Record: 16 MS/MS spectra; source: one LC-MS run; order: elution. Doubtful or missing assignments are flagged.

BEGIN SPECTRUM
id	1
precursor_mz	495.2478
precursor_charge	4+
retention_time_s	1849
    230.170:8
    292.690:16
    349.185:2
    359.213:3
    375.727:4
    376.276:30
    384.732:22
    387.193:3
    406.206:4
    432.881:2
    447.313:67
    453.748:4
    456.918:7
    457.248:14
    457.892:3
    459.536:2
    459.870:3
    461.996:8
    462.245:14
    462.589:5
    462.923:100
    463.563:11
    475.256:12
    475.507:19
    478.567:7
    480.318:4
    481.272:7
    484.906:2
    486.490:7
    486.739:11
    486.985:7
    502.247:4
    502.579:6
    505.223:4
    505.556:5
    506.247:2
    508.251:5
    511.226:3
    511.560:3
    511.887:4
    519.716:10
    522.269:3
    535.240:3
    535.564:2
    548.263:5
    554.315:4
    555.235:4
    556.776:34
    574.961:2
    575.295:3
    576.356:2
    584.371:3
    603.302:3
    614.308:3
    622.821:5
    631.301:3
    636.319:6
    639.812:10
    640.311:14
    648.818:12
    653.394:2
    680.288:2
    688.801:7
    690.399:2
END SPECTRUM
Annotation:
y1: 376.276
y2: 447.313
y3: 584.371
y3++: 292.690
y5++: 384.732
y8++: 603.302
b1: 359.213
b3: 636.319
b4++: 387.193
b10+++: 511.226
y4-H2O: 653.394
y5-H2O++: 375.727
y8-H3PO4++: 554.315
b7-H3PO4++: 556.776
b9-H3PO4++: 648.818
b9-H2O++: 688.801
intact tag: 230.170
b10+++ M+1: 511.560
Best match: (tmt)-EYNHNRS(ph)PSHAK(tmt) 95% / (tmt)-EYNHNRSPS(ph)HAK(tmt) 5%
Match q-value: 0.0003 | Neutral mass: 1976.962 Da

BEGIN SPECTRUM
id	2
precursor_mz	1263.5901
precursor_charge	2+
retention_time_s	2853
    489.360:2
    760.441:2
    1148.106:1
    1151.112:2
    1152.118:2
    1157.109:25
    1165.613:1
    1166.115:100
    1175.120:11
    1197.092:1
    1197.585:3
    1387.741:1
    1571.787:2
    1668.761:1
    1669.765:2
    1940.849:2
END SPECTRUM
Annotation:
y2: 489.360
y12: 1940.849
b10: 1668.761
y5-H3PO4: 760.441
b10 M+1: 1669.765
Best match: (tmt)-NQNENAEK(tmt)S(ph)DSS(ph)DLK(tmt) 35% / (tmt)-NQNENAEK(tmt)S(ph)DS(ph)SDLK(tmt) 25%
Neutral mass: 2525.166 Da

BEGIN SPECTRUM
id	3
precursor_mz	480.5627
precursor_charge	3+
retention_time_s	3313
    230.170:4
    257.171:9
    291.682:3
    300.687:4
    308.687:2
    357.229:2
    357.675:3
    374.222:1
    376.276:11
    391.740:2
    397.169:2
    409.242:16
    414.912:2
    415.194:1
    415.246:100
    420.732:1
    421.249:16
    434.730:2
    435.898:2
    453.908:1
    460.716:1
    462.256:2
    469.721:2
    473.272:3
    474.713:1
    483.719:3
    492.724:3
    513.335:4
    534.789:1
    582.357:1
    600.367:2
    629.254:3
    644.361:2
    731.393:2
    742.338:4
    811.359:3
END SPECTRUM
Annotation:
y1: 376.276
y2: 513.335
y2++: 257.171
y3: 600.367
y3++: 300.687
y4++: 357.229
b1: 397.169
y3-H2O: 582.357
y3-H2O++: 291.682
y5-H3PO4++: 391.740
y6-H3PO4++: 473.272
b2-H3PO4: 462.256
b3-H3PO4: 629.254
b4-H3PO4: 742.338
b6-H3PO4++: 483.719
intact tag: 230.170
Best match: (tmt)-S(ph)YS(ph)LSHK(tmt) 99%
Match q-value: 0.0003 | Neutral mass: 1438.666 Da

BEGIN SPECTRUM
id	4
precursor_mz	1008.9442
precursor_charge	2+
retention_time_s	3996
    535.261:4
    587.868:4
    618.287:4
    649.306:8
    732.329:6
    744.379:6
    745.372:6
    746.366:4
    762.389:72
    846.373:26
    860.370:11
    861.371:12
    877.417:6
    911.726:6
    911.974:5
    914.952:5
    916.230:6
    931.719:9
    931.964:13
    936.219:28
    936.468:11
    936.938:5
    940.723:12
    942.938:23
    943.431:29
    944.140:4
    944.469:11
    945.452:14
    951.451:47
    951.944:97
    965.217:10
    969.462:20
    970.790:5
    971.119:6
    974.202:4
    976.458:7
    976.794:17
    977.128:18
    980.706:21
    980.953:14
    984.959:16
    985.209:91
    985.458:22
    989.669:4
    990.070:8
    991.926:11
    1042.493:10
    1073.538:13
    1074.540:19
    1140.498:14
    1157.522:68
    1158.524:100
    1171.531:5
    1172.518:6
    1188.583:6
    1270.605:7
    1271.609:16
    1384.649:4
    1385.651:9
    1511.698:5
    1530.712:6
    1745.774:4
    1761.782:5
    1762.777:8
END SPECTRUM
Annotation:
y7: 860.370
b3: 618.287
b4: 732.329
b5: 846.373
b6: 943.431
b7: 1042.493
b8: 1157.522
b9: 1270.605
b10: 1384.649
y5-H3PO4: 535.261
y6-H3PO4: 649.306
y7-H3PO4: 762.389
y8-H3PO4: 877.417
y10-H3PO4: 1073.538
b8-NH3: 1140.498
y7 M+1: 861.371
Best match: (tmt)-C(cam)NNNNPVDINGS(ph)FSR 55% / (tmt)-C(cam)NNNNPVDINGSFS(ph)R 45%
Neutral mass: 2015.874 Da

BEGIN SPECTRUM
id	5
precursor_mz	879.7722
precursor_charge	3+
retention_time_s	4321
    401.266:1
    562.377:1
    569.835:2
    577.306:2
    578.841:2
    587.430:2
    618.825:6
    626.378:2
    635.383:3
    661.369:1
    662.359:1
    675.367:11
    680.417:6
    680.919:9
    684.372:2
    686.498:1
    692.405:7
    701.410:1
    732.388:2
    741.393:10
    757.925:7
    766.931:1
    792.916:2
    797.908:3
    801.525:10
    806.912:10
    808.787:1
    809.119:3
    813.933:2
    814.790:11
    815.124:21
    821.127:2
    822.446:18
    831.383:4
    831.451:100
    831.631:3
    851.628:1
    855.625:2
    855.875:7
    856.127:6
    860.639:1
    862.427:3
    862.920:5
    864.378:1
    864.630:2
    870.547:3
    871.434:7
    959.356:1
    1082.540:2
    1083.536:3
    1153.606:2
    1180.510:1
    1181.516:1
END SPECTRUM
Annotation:
y3: 562.377
y8++: 680.417
b5-H2O: 864.378
b6-H3PO4: 871.434
b8-H3PO4: 1180.510
b15-H3PO4++: 1082.540
y8++ M+1: 680.919
b8-H3PO4 M+1: 1181.516
Best match: (tmt)-ES(ph)INESQT(ph)PEK(tmt)VDVSK(tmt) 45% / (tmt)-ESINES(ph)QT(ph)PEK(tmt)VDVSK(tmt) 40%
Neutral mass: 2636.295 Da

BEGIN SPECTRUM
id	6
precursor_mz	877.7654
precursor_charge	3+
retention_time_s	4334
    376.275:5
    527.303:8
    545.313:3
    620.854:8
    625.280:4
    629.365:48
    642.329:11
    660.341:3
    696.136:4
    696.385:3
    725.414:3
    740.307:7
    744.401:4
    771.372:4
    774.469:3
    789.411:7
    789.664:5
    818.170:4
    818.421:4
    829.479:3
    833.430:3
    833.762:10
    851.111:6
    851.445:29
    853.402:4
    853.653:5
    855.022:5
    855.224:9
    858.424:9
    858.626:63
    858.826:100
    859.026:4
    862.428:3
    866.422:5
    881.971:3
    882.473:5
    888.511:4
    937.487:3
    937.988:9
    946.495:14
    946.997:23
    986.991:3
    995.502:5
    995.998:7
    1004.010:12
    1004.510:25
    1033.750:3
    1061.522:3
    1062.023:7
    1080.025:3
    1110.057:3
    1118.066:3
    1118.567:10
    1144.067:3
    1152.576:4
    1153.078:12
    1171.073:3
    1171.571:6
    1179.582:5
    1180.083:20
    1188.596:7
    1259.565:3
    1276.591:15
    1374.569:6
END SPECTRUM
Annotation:
y1: 376.275
y5: 774.469
y6: 888.511
y9++: 629.365
y13++: 881.971
y14++: 946.495
y15++: 1004.010
y16++: 1061.522
y17++: 1118.066
b3: 625.280
b4: 740.307
b9: 1374.569
y9-NH3++: 620.854
y14-H2O++: 937.487
y14-NH3++: 937.988
y15-NH3++: 995.502
b3-H3PO4: 527.303
b4-H3PO4: 642.329
b5-H3PO4: 771.372
b9-H3PO4: 1276.591
y13++ M+1: 882.473
y14++ M+1: 946.997
y15-NH3++ M+1: 995.998
y15++ M+1: 1004.510
y16++ M+1: 1062.023
Best match: (tmt)-S(ph)IDDEYINDNRVNNGNIK(tmt) 99%
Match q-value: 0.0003 | Neutral mass: 2630.274 Da

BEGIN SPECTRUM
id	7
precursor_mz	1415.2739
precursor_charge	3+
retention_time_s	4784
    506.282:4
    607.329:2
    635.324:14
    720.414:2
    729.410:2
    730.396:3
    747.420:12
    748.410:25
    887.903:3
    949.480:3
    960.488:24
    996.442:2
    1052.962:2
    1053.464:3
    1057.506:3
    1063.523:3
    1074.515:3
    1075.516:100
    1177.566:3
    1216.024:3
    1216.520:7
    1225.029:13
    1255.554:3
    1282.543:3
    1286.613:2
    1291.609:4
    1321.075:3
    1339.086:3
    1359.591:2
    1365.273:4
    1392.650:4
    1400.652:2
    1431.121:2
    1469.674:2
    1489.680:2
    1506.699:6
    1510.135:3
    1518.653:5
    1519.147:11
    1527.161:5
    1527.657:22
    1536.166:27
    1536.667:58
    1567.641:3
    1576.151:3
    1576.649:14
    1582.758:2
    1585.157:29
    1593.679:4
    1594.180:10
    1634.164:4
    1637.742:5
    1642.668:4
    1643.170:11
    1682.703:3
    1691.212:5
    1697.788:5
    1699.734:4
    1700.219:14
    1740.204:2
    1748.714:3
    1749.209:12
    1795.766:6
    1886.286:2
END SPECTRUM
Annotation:
y4: 747.420
y6: 949.480
y7: 1063.523
y8: 1177.566
y9: 1291.609
y10: 1392.650
y11: 1506.699
y12: 1637.742
y13++: 887.903
y16++: 1052.962
y19++: 1225.029
y20++: 1282.543
y21++: 1339.086
y25++: 1585.157
y26++: 1642.668
y28++: 1748.714
b2: 506.282
b3: 635.324
b4: 748.410
b6: 960.488
b7: 1075.516
b9: 1286.613
b10: 1400.652
b11: 1567.641
b13: 1795.766
b28++: 1749.209
y4-H2O: 729.410
y11-NH3: 1489.680
y19-H2O++: 1216.024
y19-NH3++: 1216.520
y25-H3PO4++: 1536.166
y25-H2O++: 1576.151
y25-NH3++: 1576.649
y26-H3PO4++: 1593.679
y26-NH3++: 1634.164
y28-H3PO4++: 1699.734
b4-H2O: 730.396
b7-H2O: 1057.506
b11-H3PO4: 1469.674
b12-H3PO4: 1582.758
b13-H3PO4: 1697.788
b28-H3PO4++: 1700.219
b28-H2O++: 1740.204
a3: 607.329
a4: 720.414
y16++ M+1: 1053.464
y25-H3PO4++ M+1: 1536.667
y26-H3PO4++ M+1: 1594.180
y26++ M+1: 1643.170
Best match: (tmt)-FEEIPDDPNNS(ph)LDNTENSEHMNTNNNSDQNEK(tmt) 99%
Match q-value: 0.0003 | Neutral mass: 4242.800 Da

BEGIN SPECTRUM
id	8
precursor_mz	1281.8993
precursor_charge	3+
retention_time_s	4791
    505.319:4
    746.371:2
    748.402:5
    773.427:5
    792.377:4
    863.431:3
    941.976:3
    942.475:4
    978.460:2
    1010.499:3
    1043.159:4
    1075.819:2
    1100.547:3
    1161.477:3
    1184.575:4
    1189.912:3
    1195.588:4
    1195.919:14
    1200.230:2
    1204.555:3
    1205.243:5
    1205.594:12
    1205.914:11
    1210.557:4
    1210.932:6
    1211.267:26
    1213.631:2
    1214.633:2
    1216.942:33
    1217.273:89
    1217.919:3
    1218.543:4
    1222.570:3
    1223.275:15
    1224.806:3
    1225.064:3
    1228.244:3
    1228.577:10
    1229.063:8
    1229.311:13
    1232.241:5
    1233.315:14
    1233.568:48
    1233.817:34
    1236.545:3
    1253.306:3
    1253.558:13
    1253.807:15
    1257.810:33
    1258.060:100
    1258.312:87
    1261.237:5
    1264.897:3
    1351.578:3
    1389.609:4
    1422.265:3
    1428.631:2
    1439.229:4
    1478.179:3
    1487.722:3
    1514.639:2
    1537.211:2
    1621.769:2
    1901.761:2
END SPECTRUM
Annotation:
y8: 1100.547
y9: 1213.631
y15++: 941.976
b5: 792.377
y15++ M+1: 942.475
y9 M+1: 1214.633
Best match: (tmt)-VSM(ox)NDS(ph)ELS(ph)LNNHDNNNDVIINNNMHGGK(tmt) 60%
Neutral mass: 3842.676 Da

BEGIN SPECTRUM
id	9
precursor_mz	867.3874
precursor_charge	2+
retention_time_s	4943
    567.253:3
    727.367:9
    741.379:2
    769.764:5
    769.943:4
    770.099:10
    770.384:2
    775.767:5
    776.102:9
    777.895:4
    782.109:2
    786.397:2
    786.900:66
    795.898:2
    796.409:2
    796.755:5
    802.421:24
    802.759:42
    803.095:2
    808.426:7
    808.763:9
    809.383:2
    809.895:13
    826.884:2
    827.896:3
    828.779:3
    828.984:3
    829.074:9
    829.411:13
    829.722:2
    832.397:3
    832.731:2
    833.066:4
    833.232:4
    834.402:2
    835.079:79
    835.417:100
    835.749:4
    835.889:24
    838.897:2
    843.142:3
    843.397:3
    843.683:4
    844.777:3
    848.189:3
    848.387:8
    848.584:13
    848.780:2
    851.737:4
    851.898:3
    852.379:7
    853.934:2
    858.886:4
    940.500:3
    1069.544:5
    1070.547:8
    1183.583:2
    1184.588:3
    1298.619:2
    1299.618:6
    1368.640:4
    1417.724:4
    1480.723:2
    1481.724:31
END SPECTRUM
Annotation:
b6: 940.500
b7: 1069.544
b8: 1183.583
b9: 1298.619
y5-H3PO4: 567.253
y7-H3PO4: 809.383
b11-H3PO4: 1480.723
precursor-NH3++: 858.886
Best match: (tmt)-IM(ox)SYSIENDS(ph)IH 90%
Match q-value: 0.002 | Neutral mass: 1732.760 Da

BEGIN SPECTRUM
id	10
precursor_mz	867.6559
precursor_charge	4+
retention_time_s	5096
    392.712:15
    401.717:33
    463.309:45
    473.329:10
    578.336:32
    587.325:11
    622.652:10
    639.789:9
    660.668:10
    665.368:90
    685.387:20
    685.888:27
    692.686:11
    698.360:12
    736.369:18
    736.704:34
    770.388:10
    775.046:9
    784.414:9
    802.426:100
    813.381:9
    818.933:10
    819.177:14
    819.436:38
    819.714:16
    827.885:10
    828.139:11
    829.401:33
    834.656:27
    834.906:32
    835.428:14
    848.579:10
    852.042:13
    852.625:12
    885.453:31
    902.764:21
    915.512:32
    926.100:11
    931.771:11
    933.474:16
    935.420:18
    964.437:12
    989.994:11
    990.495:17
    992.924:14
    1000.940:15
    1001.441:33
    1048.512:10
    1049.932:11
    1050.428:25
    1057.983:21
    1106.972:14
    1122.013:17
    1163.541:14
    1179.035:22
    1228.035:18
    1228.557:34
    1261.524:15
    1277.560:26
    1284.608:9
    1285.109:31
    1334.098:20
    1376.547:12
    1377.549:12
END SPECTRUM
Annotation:
y2: 463.309
y3: 578.336
y4: 665.368
y5: 802.426
y5++: 401.717
y6: 915.512
y10++: 685.387
y15++: 989.994
y17+++: 736.369
b3: 587.325
b8: 1261.524
b9: 1376.547
b15++: 1049.932
y5-H2O++: 392.712
y20-NH3++: 1285.109
b6-H3PO4: 885.453
b7-H3PO4: 1048.512
b8-H3PO4: 1163.541
b15-H3PO4++: 1000.940
b20-H3PO4++: 1284.608
y10++ M+1: 685.888
y17+++ M+1: 736.704
y15++ M+1: 990.495
b15-H3PO4++ M+1: 1001.441
b15++ M+1: 1050.428
b9 M+1: 1377.549
Best match: (tmt)-DIET(ph)NTYDDINHNEDIQNVIHSDSK(tmt) 55% / (tmt)-DIETNT(ph)YDDINHNEDIQNVIHSDSK(tmt) 40%
Neutral mass: 3466.594 Da

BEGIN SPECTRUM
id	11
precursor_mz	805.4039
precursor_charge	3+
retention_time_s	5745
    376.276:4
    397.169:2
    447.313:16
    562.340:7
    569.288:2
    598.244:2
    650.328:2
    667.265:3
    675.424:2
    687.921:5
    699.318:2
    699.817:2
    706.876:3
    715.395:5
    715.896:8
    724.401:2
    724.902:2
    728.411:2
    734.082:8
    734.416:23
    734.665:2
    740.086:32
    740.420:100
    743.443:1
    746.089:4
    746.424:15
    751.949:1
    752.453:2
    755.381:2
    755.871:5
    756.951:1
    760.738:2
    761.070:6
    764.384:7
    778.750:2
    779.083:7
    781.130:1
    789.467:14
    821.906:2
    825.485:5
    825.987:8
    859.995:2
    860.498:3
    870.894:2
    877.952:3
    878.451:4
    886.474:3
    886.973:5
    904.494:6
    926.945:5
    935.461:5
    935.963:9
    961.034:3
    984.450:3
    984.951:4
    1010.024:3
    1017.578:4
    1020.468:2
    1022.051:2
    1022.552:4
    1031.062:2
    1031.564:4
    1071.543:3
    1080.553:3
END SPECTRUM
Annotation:
y1: 376.276
y2: 447.313
y3: 562.340
y4: 675.424
y5: 789.467
y6: 904.494
y7: 1017.578
y8++: 687.921
y9++: 751.949
y10++: 825.485
b1: 397.169
b3: 598.244
b7++: 699.318
b12++: 984.450
y9-NH3++: 743.443
y11-H3PO4++: 859.995
b4-H3PO4: 667.265
b7-H3PO4++: 650.328
b8-H3PO4++: 706.876
b9-H3PO4++: 764.384
b11-H3PO4++: 877.952
b12-H3PO4++: 935.461
b7++ M+1: 699.817
y9++ M+1: 752.453
y10++ M+1: 825.987
y11-H3PO4++ M+1: 860.498
b11-H3PO4++ M+1: 878.451
b12-H3PO4++ M+1: 935.963
b12++ M+1: 984.951
Best match: (tmt)-S(ph)SNS(ph)FQK(tmt)LDNIDAK(tmt) 80% / (tmt)-SS(ph)NS(ph)FQK(tmt)LDNIDAK(tmt) 15%
Neutral mass: 2413.190 Da

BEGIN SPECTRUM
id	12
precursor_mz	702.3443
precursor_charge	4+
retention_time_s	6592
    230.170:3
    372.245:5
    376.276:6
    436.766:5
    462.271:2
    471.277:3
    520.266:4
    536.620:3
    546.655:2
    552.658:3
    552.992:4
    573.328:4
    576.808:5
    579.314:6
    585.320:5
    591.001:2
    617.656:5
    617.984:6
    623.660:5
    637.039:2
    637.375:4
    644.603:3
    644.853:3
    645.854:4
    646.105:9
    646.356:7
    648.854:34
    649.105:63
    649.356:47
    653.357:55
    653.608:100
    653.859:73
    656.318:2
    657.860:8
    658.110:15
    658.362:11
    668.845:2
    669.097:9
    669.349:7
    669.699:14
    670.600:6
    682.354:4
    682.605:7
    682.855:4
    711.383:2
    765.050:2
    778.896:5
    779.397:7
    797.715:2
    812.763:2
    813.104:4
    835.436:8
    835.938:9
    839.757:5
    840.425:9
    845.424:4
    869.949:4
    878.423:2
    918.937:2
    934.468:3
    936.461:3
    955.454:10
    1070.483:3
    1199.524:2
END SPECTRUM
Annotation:
y5: 711.383
y6: 840.425
y7: 955.454
y8: 1070.483
y9: 1199.524
y10++: 778.896
y11++: 835.436
y12++: 918.937
b7+++: 536.620
b10+++: 656.318
y12-H3PO4++: 869.949
y13-H3PO4++: 934.468
b3-H3PO4++: 372.245
b4-H3PO4++: 436.766
b5-H3PO4++: 520.266
b6-H3PO4++: 576.808
intact tag: 230.170
y10++ M+1: 779.397
y11++ M+1: 835.938
Best match: (tmt)-K(tmt)SS(ph)ES(ph)LK(tmt)EDDEFFLER 50% / (tmt)-K(tmt)S(ph)SES(ph)LK(tmt)EDDEFFLER 40%
Neutral mass: 2805.348 Da

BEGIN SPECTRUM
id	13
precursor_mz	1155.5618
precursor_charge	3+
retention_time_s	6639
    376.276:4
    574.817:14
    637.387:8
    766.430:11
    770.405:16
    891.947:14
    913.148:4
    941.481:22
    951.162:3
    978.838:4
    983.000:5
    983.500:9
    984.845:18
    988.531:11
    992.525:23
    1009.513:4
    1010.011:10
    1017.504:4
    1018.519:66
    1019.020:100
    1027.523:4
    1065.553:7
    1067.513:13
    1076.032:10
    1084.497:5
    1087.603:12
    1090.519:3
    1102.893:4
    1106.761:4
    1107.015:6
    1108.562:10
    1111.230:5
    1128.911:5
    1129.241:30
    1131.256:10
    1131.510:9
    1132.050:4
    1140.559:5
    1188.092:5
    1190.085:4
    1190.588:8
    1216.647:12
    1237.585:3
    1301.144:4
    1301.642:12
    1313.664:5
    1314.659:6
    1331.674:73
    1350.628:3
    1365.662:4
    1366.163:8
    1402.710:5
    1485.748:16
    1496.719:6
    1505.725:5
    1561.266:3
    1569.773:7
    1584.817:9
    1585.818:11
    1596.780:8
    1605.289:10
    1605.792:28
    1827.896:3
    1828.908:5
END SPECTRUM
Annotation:
y1: 376.276
y3: 637.387
y4: 766.430
y6: 992.525
y7++: 574.817
y10++: 770.405
y12++: 891.947
y13++: 941.481
y15++: 1067.513
b6: 988.531
b7: 1087.603
b8: 1216.647
b9: 1331.674
b10: 1402.710
y14-H3PO4++: 983.000
y15-H3PO4++: 1018.519
y16-H3PO4++: 1076.032
y17-H3PO4++: 1140.559
y18-H3PO4++: 1190.085
b9-H2O: 1313.664
b11-H3PO4: 1485.748
b12-H3PO4: 1584.817
b14-H3PO4: 1827.896
b18-H3PO4++: 1188.092
b20-H3PO4++: 1301.144
b21-H3PO4++: 1365.662
y14-H3PO4++ M+1: 983.500
y15-H3PO4++ M+1: 1019.020
y18-H3PO4++ M+1: 1190.588
b9-H2O M+1: 1314.659
b21-H3PO4++ M+1: 1366.163
b12-H3PO4 M+1: 1585.818
b14-H3PO4 M+1: 1828.908
Best match: (ac)-MLETNK(tmt)VEDAT(ph)VNEYVERPEEFNK(tmt) 99%
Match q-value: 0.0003 | Neutral mass: 3463.664 Da

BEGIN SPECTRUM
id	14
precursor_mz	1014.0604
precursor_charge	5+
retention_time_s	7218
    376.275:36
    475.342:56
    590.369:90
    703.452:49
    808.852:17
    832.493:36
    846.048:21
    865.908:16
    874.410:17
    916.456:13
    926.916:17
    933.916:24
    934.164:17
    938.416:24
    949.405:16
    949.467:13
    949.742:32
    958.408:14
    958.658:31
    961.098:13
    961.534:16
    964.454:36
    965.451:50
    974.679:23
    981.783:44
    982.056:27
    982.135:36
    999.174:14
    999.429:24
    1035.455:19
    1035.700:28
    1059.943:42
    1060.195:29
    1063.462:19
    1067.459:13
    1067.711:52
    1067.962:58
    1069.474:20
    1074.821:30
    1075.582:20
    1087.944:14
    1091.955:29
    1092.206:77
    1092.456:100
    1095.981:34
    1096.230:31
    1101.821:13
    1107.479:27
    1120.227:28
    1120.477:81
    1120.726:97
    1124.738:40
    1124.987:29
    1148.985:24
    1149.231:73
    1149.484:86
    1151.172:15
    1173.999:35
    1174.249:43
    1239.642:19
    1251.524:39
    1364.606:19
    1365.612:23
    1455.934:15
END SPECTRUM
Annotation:
y1: 376.275
y2: 475.342
y3: 590.369
y4: 703.452
y5: 832.493
y6: 961.534
y7: 1075.582
y12++: 874.410
b6: 964.454
b9: 1251.524
b10: 1364.606
b12++: 808.852
y12-NH3++: 865.908
b10 M+1: 1365.612
Best match: (tmt)-DINYNDGDDIHDMEEGK(tmt)DFES(ph)IIDEHNEYNEEIDVK(tmt) 85%
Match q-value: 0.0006 | Neutral mass: 5065.266 Da

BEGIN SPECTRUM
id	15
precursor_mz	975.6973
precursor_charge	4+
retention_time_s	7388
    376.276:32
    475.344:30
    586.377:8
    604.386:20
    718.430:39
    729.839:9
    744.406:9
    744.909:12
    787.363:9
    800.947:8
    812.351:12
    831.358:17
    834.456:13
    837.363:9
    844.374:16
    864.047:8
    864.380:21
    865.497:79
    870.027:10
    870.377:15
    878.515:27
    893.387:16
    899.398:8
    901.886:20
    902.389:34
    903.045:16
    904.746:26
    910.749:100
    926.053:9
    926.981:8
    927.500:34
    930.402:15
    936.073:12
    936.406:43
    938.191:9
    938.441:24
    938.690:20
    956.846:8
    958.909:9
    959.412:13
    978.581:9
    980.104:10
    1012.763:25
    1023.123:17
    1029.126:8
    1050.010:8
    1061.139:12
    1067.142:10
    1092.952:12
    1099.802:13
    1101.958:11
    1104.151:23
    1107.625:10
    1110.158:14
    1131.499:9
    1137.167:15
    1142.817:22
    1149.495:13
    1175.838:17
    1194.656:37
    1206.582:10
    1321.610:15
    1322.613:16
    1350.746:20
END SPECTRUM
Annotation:
y1: 376.276
y2: 475.344
y3: 604.386
y4: 718.430
y5: 865.497
y6: 978.581
y7: 1107.625
y8: 1194.656
y10: 1350.746
y11++: 744.406
y12++: 800.947
b5: 834.456
b8: 1206.582
b9: 1321.610
b10++: 729.839
b12++: 844.374
b13++: 901.886
b14++: 958.909
y3-H2O: 586.377
y11++ M+1: 744.909
b13++ M+1: 902.389
b14++ M+1: 959.412
b9 M+1: 1322.613
Best match: (tmt)-NTFLENEEDHNDDNSS(ph)ELHGVSEIFNEVK(tmt) 60% / (tmt)-NTFLENEEDHNDDNS(ph)SELHGVSEIFNEVK(tmt) 40%
Neutral mass: 3898.760 Da

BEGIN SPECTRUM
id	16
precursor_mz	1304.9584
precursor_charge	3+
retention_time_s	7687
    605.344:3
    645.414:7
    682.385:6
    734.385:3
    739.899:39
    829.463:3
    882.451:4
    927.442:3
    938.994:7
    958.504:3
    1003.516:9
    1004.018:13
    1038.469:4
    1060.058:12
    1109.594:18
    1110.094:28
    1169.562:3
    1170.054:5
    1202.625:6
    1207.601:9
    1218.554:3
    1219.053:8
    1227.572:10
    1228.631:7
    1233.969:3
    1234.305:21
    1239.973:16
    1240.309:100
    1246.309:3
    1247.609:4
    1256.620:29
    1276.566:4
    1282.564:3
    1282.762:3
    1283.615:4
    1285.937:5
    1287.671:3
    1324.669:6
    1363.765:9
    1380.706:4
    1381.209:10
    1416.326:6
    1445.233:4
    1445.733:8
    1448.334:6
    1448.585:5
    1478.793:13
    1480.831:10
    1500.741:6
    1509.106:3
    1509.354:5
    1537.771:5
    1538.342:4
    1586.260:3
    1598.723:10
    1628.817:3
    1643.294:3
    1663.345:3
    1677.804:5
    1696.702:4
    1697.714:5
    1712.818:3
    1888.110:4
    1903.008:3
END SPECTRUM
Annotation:
y12: 1696.702
y19++: 1218.554
b8: 1363.765
b8++: 682.385
y4-H3PO4: 645.414
y6-H3PO4: 927.442
y8-H3PO4: 1169.562
y9-H3PO4: 1283.615
y12-H3PO4: 1598.723
y19++ M+1: 1219.053
y12 M+1: 1697.714
Best match: (tmt)-K(tmt)EQGGLYENGNNIEIVGEENIES(ph)DIS(ph)SK(tmt) 45% / (tmt)-K(tmt)EQGGLYENGNNIEIVGEENIES(ph)DISS(ph)K(tmt) 45%
Neutral mass: 3911.853 Da

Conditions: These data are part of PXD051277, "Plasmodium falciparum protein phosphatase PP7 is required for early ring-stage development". The sample was obtained from Plasmodium falciparum 3D7. Saponin-lysed schizont pellets, urea lysis, LysC/trypsin digestion, TMT10plex labelling and pooling, SMOAC (TiO2 then Fe-NTA) phosphopeptide enrichment, basic reversed-phase fractionation; Orbitrap Eclipse with HCD MS2 or SPS-MS3 acquisition. The digest was prepared with trypsin. For these measurements the instrument was Orbitrap Eclipse and fragmentation was done by CID.